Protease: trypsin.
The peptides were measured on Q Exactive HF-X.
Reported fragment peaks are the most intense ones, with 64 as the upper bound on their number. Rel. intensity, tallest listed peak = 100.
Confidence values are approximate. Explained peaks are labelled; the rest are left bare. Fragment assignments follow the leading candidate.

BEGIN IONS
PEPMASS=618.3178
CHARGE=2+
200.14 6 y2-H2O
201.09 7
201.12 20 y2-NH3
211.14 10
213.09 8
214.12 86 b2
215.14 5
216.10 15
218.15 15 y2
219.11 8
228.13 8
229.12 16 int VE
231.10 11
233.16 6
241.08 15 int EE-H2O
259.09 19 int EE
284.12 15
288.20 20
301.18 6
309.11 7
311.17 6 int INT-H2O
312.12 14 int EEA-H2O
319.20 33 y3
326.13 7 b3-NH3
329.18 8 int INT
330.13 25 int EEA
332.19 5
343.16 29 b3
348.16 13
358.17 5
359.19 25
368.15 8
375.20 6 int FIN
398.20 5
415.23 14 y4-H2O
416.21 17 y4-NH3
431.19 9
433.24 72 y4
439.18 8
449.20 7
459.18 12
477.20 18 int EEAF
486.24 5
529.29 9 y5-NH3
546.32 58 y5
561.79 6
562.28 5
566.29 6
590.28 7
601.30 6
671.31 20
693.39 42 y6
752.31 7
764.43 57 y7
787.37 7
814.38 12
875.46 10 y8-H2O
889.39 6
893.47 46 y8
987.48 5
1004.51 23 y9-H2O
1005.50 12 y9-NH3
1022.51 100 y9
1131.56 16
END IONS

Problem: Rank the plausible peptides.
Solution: NVEEAFINTAK
Match confidence: very high

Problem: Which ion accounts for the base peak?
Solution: Ion: y9. m/z: 1022.51. Corresponds to the last 9 residues (EEAFINTAK), charge 1+.

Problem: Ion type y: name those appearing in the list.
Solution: y2, y3, y4, y5, y6, y7, y8 and y9.